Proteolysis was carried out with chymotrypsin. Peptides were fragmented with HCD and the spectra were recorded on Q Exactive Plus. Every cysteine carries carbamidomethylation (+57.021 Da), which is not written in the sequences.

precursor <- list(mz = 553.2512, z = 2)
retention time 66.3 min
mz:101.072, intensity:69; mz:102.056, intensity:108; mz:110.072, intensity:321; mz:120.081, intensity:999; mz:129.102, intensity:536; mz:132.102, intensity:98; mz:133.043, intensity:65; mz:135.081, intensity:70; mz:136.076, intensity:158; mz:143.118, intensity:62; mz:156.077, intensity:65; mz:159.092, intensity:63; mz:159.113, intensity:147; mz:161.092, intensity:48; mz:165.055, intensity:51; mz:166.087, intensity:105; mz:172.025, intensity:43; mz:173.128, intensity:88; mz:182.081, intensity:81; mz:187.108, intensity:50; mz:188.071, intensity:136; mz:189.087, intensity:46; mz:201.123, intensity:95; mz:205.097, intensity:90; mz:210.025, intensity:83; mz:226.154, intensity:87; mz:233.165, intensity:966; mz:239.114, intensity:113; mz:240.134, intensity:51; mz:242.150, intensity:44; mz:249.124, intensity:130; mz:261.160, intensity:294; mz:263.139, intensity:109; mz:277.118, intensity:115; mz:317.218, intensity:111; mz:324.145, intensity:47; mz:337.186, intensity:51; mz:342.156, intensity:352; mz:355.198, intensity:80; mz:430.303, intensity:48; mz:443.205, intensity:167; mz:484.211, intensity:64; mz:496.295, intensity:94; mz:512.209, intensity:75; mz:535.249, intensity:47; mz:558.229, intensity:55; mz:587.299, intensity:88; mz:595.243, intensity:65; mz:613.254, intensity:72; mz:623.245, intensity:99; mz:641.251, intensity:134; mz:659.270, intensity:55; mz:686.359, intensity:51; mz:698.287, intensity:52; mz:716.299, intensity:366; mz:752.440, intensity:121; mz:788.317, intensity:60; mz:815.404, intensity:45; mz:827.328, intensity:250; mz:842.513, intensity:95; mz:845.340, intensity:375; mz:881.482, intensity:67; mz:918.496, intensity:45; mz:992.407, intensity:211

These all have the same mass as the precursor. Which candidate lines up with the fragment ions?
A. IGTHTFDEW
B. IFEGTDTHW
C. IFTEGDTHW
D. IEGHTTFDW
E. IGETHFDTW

B, sequence IFEGTDTHW.

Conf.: 99%
Labelled peaks:
- imm(E), 102.06
- imm(H), 110.07
- imm(F), 120.08
- imm(W), 159.09
- y(1)+, 205.10
- a(2)+, 233.17
- int(TH), 239.11
- int(FE-CO), 249.12
- b(2)+, 261.16
- int(FE), 277.12
- y(2)-H2O+, 324.15
- y(2)+, 342.16
- y(3)+, 443.21
- y(4)+, 558.23
- y(5)+, 659.27
- y(6)-H2O+, 698.29
- y(6)+, 716.30
- y(7)-H2O+, 827.33
- y(7)+, 845.34
- y(8)+, 992.41